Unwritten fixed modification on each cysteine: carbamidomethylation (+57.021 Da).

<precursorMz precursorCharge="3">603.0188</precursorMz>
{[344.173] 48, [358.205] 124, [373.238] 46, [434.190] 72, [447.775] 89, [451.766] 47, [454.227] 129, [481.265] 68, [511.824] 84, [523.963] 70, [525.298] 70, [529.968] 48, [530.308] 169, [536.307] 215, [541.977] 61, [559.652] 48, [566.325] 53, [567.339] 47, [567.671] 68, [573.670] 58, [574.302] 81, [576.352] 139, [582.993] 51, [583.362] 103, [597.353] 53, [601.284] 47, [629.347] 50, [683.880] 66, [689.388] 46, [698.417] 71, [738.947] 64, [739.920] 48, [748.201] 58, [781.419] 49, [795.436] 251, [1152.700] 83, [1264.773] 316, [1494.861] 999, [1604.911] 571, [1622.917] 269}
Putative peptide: ALQTELEGLLRPKPNK (prob. 90%)
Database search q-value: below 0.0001; Protein's organism: Flavobacterium johnsoniae; Observed mass: 1806.035 Da; Order not shown by the fragments: A1-L2, T4-E5, G8-R11, P12-K13, P14-K16
Annotated peaks:
358.205 y3
511.824 y9 2+
566.325 y5-NH3
567.339 y10-H2O 2+
576.352 y10 2+
583.362 y5
597.353 p-NH3 3+
1264.773 y11
1494.861 y13
1604.911 y14-H2O
1622.917 y14

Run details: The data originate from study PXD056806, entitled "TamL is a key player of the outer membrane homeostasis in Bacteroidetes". The sample analysed here came from Flavobacterium johnsoniae. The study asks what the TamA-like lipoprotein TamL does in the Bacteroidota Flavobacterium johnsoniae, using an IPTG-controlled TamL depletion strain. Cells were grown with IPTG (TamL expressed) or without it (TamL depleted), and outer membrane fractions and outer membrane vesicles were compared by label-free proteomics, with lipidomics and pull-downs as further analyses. Sample details: medium: CYE medium. The protease here was trypsin. For these measurements the instrument was timsTOF Pro.